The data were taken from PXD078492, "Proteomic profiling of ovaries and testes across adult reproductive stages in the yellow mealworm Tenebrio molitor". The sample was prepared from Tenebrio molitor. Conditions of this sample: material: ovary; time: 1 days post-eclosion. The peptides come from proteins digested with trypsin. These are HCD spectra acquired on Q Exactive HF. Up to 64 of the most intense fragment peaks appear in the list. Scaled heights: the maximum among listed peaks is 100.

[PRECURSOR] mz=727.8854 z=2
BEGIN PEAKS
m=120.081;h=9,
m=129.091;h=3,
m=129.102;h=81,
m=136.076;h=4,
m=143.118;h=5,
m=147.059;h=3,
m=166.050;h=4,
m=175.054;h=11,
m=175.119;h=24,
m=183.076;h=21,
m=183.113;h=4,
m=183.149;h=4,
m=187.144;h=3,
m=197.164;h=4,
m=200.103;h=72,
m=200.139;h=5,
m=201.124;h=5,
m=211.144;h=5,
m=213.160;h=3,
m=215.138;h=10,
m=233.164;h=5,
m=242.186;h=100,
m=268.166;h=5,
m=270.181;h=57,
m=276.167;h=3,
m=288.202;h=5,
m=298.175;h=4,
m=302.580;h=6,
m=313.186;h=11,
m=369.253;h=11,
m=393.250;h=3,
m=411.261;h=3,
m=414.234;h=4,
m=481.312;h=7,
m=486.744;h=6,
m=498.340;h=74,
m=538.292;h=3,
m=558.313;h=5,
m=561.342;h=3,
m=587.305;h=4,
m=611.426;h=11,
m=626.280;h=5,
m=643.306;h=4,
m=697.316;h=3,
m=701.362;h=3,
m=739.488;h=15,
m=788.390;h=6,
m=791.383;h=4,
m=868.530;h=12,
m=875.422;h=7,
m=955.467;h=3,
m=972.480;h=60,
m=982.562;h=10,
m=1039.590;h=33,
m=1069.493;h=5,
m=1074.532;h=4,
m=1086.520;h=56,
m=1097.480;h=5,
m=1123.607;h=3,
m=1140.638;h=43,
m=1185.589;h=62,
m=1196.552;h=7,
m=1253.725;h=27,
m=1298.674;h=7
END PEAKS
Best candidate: [Carbamidomethyl]-VLVNPSSYYVTR [0.75]
Neutral mass: 1453.756 Da
Fragment annotation: a1 (129.10) | imm(Y) (136.08) | y1 (175.12) | internal VT-H2O (183.11) | internal VT (201.12) | internal LV (213.16) | a2 (242.19) | b2 (270.18) | y2 (276.17) | b3 (369.25) | y8++ (486.74) | y4 (538.29) | internal PSSYYV (697.32) | y5 (701.36) | y6 (788.39) | y7 (875.42) | y8 (972.48) | y9-NH3 (1069.49) | y9 (1086.52) | y10 (1185.59) | y11 (1298.67)